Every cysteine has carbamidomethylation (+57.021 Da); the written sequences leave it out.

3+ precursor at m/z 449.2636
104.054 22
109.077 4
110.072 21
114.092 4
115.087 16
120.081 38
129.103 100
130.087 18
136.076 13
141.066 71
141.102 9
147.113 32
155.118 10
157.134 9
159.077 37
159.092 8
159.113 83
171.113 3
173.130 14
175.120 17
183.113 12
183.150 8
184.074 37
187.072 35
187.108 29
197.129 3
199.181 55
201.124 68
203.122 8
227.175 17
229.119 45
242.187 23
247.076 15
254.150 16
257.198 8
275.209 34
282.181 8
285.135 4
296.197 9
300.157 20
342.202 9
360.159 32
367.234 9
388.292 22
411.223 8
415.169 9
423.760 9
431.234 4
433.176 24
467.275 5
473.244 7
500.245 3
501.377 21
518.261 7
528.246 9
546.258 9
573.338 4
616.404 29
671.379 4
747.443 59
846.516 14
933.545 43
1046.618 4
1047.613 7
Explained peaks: 147.11 y(1); 275.21 y(2); 388.29 y(3); 501.38 y(4); 616.40 y(5); 747.44 y(6); 846.52 y(7); 423.76 y(7)++; 933.55 y(8); 467.28 y(8)++; 1046.62 y(9); 187.07 b(2); 300.16 b(3); 129.10 y(1)-H2O; 130.09 y(1)-NH3; 257.20 y(2)-H2O; 159.08 a(2); 342.20 DLL internal; 360.16 MDI internal; 431.23 LSVM internal; 433.18 SVMD internal; 473.24 MDIL internal; 104.05 imm(M)
Possible sequences:
1. ADLLSVMDILKK	99%
Mods: none
Error: +0.2 ppm
Cleavages seen: 10 of 11
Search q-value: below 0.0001
Neutral mass: 1344.769 Da

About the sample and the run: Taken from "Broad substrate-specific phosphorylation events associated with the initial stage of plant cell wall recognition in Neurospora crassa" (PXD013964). The sample is from Neurospora crassa. Sample conditions: strain: FGSC 2489; genotype: wild type; medium: Vogel's salts, pre-grown on 2% sucrose; treatment: cellobiose; dose: 0.5%; time: 2 minute. enzyme=trypsin. Instrument: Q Exactive.